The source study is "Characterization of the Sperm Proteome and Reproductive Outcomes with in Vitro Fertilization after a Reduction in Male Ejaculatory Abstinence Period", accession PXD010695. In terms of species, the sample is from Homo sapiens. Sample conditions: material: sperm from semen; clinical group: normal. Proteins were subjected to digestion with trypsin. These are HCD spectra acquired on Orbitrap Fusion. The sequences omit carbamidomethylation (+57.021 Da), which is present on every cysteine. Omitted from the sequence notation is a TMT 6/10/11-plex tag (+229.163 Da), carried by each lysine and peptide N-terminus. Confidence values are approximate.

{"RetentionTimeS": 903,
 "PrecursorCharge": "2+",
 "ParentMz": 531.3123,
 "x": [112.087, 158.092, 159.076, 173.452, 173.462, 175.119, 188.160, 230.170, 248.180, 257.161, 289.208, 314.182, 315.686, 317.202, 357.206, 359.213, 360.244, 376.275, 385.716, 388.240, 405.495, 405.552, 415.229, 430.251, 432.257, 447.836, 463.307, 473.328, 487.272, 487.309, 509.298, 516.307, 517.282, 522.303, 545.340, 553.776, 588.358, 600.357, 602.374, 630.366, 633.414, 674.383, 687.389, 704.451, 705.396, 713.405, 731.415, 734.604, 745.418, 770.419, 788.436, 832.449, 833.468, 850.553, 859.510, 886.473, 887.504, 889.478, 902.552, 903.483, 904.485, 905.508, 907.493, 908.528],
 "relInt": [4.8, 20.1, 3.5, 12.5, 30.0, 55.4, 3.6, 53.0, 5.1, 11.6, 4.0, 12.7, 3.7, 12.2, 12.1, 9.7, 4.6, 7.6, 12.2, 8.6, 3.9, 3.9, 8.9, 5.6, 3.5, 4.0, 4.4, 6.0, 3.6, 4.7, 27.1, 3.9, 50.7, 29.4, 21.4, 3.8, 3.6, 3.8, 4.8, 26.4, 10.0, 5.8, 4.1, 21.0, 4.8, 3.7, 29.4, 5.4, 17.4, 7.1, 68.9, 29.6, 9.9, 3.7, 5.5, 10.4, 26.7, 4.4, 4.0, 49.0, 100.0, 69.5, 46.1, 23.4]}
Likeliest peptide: SAEITGVR
Estimated confidence: firm, 99%
Next best: none found
Mods: only the fixed ones
Formula: C42[13C]4H81N12[15N]O15
Precursor mass error: +2.0 ppm
Explained intensity: 47%
Cleavages seen: 7 of 7
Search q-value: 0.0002
Source protein: Molybdopterin synthase sulfur carrier subunit (MOCS2, O96033)
Protein positions: 15-22
Organism: Homo sapiens
Precursor neutral mass: 1060.610 Da
Order not shown by the fragments: none
Ions assigned: b6 at 788.436 | y1 at 175.119 | cleaved tag at 230.170 | b3 at 517.282 | b5 at 731.415 | parent-H2O 2+ at 522.303 | b7 at 887.504 | b4 at 630.366 | y5 at 545.340 | y1-NH3 at 158.092 | y7 at 745.418 | y3-NH3 at 314.182 | b1 at 317.202 | y2-NH3 at 257.161 | y4-NH3 at 415.229 | b2 at 388.240 | b6-H2O at 770.419 | y6 at 674.383 | a7 at 859.510 | a4 at 602.374 | imm(R-NH3) at 112.087 | a2 at 360.244 | a1 at 289.208 | b5-H2O at 713.405 | y4 at 432.257 | internal-TG at 159.076